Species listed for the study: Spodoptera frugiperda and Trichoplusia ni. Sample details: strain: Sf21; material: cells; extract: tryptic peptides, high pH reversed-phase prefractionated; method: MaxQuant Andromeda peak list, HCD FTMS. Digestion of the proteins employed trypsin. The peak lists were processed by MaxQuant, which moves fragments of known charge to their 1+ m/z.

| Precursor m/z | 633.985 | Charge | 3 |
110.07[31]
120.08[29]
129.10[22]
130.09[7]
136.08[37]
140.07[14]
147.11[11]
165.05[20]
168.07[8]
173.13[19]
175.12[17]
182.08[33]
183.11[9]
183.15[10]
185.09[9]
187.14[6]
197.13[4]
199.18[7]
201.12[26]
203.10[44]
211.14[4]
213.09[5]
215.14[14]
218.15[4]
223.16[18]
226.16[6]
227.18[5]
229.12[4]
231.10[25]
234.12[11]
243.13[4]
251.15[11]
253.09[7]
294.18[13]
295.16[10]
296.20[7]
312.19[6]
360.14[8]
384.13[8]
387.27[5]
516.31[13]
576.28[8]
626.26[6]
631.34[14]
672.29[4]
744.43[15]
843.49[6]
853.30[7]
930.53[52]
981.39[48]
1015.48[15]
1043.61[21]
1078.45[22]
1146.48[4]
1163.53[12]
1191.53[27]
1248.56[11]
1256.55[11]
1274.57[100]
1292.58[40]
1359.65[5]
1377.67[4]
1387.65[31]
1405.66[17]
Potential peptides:
1) KPDESDHGDPLTLLSLY | 98%
Modified residues: none; Elemental formula: C84H130N20O30; Calculated mass: 1898.9262 Da; Intensity explained: 43%; Backbone bonds with an ion: 9 of 16; Termini: one end was not made by the enzyme
Interpreted peaks:
b12-H2O	1274.57
b9	981.39
b12	1292.58
immonium Y	136.08
y1	182.08
b13-H2O	1387.65
immonium H	110.07
b11	1191.53
b10	1078.45
b13	1405.66
int. PLT-H2O	294.18
a11	1163.53
y2	295.16
b2	226.16
int. PLT	312.19
a13	1377.67
b6	672.29
Probable second peptide in the scan: TEEIMDHISVLDEVLR [z=3] - y1 175.12, b2 231.10, b3 360.14, y3 387.27, y4 516.31, y5 631.34, y6 744.43, y7 843.49, y8 930.53, y9 1043.61